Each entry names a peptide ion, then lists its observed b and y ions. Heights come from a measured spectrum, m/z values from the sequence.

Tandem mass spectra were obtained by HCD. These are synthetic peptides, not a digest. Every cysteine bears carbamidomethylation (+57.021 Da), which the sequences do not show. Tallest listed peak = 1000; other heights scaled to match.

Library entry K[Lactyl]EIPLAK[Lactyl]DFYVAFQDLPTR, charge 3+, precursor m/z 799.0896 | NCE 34
175.119/342 y1
330.166/411 b2
373.219/623 y3
443.250/528 b3
462.774/115 b7++
486.303/612 y4
540.303/60 b4
601.330/312 y5
653.387/131 b5
724.424/247 b6
729.389/370 y6
876.457/769 y7
924.540/158 b7
928.483/77 y15++
947.495/1000 y8
1039.567/377 b8
1046.563/643 y9
1186.635/275 b9
1209.626/293 y10
1349.699/105 b10
1356.695/111 y11

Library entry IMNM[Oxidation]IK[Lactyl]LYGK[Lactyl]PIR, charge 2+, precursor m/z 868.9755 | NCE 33
175.119/344 y1
245.132/114 b2
288.203/20 y2
359.175/231 b3
385.256/449 y3
506.210/231 b4
585.372/105 y4
619.294/57 b5
642.393/540 y5
805.457/732 y6
819.410/50 b6
918.541/822 y7
1118.657/1000 y8
1231.741/446 y9
1378.776/43 y10
1492.819/66 y11

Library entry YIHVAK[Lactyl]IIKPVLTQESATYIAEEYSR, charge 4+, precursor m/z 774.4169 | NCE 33
175.119/155 y1
262.150/76 b6+++
262.151/76 y2
277.155/68 b2
392.721/37 b6++
414.214/235 b3
425.214/189 y3
513.282/140 b4
554.257/220 y4
569.853/44 b9++
584.319/72 b5
602.689/39 b15+++
683.299/404 y5
724.455/107 b12++
754.337/1000 y6
774.979/85 b13++
784.435/215 b6
839.009/85 b14++
861.462/221 y22+++
867.421/504 y7
897.519/248 b7
903.530/190 b15++
947.046/45 b16++
1010.603/320 b8
1030.484/317 y8
1131.532/292 y9
1138.698/85 b9
1202.569/85 y10
1289.601/55 y11
1334.819/38 b11

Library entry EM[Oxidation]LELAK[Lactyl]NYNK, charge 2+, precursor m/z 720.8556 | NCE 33
147.113/328 y1
261.156/337 y2
277.085/589 b2
390.169/242 b3
424.219/327 y3
519.212/65 b4
538.262/624 y4
590.781/77 b9++
703.333/120 b6
738.378/583 y5
809.415/1000 y6
922.499/815 y7
1051.542/682 y8
1164.626/593 y9
1180.555/227 b9

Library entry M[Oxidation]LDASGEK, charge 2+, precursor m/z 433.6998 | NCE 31
147.113/408 y1
261.127/263 b2
276.155/154 y2
303.640/5 y6++
333.177/229 y3
360.182/9 y7++
376.154/30 b3
420.209/189 y4
447.191/6 b4
491.246/274 y5
606.273/1000 y6
719.357/263 y7

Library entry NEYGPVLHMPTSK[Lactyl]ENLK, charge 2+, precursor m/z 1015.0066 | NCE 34
147.113/246 y1
244.093/651 b2
260.197/238 y2
374.240/210 y3
407.156/257 b3
464.178/73 b4
503.282/115 y4
685.361/105 y11++
703.398/103 y5
773.383/65 b7
783.421/72 y13++
790.430/123 y6
910.442/246 b8
988.531/1000 y8
1041.482/190 b9
1119.571/472 y9
1256.630/470 y10
1369.714/174 y11
1565.836/86 y13

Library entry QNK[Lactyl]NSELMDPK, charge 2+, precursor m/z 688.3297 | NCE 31
147.113/661 y1
243.109/77 b2
244.166/1000 y2
359.193/100 y3
410.199/12 y7++
443.225/72 b3
467.221/29 y8++
490.233/59 y4
557.268/6 b4
567.279/16 y9++
603.317/104 y5
615.277/17 b10++
624.300/50 y10++
732.360/35 y6
819.392/101 y7
933.435/102 y8
1132.494/14 b9
1133.551/29 y9
1247.594/20 y10

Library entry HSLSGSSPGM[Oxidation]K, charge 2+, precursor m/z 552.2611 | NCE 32
147.113/96 y1
225.098/1000 b2
294.148/51 y2
338.182/60 b3
351.170/23 y3
425.214/19 b4
448.222/270 y4
482.236/92 b5
535.254/206 y5
622.286/57 y6
656.300/51 b7
679.308/38 y7
766.340/103 y8
810.374/12 b9
879.424/146 y9
966.456/302 y10

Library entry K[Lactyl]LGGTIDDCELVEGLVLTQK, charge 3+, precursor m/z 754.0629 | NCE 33
147.113/375 y1
275.171/114 y2
314.207/281 b2
371.229/246 b3
376.219/801 y3
489.303/426 y4
529.298/144 b5
588.372/325 y5
642.382/356 b6
757.409/135 b7
758.477/517 y7
872.436/169 b8
887.520/1000 y8

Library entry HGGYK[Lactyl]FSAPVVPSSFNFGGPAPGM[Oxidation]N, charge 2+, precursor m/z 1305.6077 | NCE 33
195.088/20 b2
280.096/93 y2
337.118/40 y3
415.172/64 b4
434.170/1000 y4
505.208/29 y5
602.260/114 y6
615.289/116 b5
659.282/62 y7
716.303/35 y8
762.357/131 b6
849.389/74 b7
874.426/45 b16++
920.426/305 b8
1017.479/31 b9
1116.547/175 b10
1215.616/319 b11
1395.600/69 y14